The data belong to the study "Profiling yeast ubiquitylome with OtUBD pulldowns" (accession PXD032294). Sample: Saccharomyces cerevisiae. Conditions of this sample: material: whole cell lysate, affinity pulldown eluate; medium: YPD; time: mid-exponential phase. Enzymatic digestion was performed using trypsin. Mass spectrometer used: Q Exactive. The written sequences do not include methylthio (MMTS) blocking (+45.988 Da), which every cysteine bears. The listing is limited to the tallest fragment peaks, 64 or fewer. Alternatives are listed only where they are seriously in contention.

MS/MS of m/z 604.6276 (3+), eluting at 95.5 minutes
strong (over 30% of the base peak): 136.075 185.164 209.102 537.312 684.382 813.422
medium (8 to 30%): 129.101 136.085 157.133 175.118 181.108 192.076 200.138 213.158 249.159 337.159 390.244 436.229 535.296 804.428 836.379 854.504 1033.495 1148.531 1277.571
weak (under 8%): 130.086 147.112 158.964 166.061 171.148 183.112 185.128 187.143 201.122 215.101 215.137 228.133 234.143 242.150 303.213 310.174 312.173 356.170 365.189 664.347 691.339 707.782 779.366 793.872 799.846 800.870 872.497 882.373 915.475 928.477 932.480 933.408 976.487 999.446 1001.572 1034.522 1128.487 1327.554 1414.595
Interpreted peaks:
- 136.08: imm Y
- 175.12: y1
- 181.11: a2
- 200.14: internal-QV-CO
- 209.10: b2
- 228.13: internal-QV
- 303.21: y2
- 337.16: b3
- 365.19: internal-HQV
- 390.24: y3
- 436.23: b4
- 535.30: b5
- 537.31: y4
- 664.35: b6
- 684.38: y5
- 779.37: b7
- 793.87: y13-NH3^2+
- 813.42: y6
- 836.38: b8
- 976.49: y7
- 999.45: b9
- 1033.50: y8
- 1128.49: b10
- 1148.53: y9
- 1277.57: y10
Leading candidate: AHQVVEDGYEFFSKR
Probability correct: 0.99
Alternatives: nothing close
Chemical formula: C82H118N22O25; Calculated mass: 1810.8638 Da; Intensity explained: 62%; Bond coverage: 13 of 14; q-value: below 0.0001; From protein: Serine/threonine-protein phosphatase PP1-2 (GLC7, P32598); Organism: Saccharomyces cerevisiae; Observed mass: 1810.861 Da; Stretches of unproven order: A1-H2